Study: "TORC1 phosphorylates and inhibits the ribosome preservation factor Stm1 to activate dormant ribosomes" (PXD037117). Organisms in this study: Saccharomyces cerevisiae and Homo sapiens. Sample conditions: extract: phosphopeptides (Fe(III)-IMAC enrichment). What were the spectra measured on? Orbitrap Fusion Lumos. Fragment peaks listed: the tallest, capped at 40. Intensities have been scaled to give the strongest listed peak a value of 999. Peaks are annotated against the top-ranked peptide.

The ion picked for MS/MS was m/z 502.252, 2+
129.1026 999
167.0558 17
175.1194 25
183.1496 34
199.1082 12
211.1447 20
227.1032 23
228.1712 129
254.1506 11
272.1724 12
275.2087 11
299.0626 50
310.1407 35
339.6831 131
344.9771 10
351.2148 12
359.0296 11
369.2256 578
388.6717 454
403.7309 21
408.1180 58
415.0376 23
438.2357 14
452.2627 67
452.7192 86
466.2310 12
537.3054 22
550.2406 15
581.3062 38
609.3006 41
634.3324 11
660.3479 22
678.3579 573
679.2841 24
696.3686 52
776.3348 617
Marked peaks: 175.1194 = y1 +R, 272.1724 = y2 +P, 369.2256 = y3 +P, 550.2406 = y4 +T[+79.9663], 679.2841 = y5 +E, 776.3348 = y6 +P, 388.6717 = y6 2+, 452.7192 = y7 2+ +K, 228.1712 = b2 +VK, 351.2148 = y3-H2O, 452.2627 = y4-H3PO4, 581.3062 = y5-H3PO4, 678.3579 = y6-H3PO4, 339.6831 = y6-H3PO4 2+, 403.7309 = y7-H3PO4 2+, 211.1447 = b2-NH3, 537.3054 = b5-H3PO4, 199.1082 = int. PE-CO, 227.1032 = int. PE, 408.1180 = int. PET[+79.9663]
ID: VKPET[+79.9663]PPR (prob. 99%)
Modified residues: phosphorylation on T5
Elemental formula: C41H71N12O15P
Calculated mass: 1002.4899 Da
Explained intensity: 68%
Backbone bonds with an ion: 7 of 7
Precursor neutral mass: 1002.489 Da